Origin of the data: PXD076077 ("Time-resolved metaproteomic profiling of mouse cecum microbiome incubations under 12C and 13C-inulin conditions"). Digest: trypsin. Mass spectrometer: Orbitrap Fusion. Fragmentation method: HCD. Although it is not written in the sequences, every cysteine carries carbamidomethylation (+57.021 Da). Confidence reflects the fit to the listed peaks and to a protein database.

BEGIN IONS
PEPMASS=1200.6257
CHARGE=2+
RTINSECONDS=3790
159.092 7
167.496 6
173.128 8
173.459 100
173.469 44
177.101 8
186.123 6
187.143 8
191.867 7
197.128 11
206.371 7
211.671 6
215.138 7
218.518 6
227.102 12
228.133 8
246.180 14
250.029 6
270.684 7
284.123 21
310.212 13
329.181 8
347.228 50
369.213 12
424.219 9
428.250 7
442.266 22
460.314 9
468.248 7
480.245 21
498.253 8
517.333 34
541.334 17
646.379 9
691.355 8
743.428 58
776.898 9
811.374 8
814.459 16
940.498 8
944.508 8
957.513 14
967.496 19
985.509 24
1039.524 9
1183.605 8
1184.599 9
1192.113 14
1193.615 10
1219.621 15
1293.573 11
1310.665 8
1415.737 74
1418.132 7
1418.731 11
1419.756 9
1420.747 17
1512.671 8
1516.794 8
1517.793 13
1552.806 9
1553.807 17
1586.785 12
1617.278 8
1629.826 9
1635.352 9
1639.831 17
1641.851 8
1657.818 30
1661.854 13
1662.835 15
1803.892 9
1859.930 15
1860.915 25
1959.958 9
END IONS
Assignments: y2 246.18 | y3 347.23 | y4 460.31 | y5 517.33 | y6 646.38 | y7 743.43 | y8 814.46 | y11 1219.62 | y13 1415.74 | y14 1552.81 | y14^2+ 776.90 | y15 1639.83 | y17 1859.93 | b2 215.14 | b4 442.27 | b5 541.33 | b9 985.51 | b12 1310.67 | b14 1586.79 | b15 1657.82 | b2-H2O 197.13 | b3-H2O 310.21 | b9-H2O 967.50 | a2 187.14 | a9 957.51 | a15 1629.83 | p-NH3^2+ 1192.11 | internal PE 227.10 | internal LN 228.13 | internal PEG 284.12 | internal TLN 329.18 | internal TLNV 428.25 | internal PEGIT 498.25 | y14 isotope 1553.81
Sequence: LTLNVGYSHPVEFEAPEGITVK
ID confidence: near certain, 99%
Modified residues: none | Molecular formula: C110H170N26O34 | Theoretical neutral mass: 2399.2373 Da | Bonds covered: 15 of 21 | Residues whose order the peaks leave open: L1-T2, L3-N4, G6-Y7, P10-V11, F13-E14, V21-K22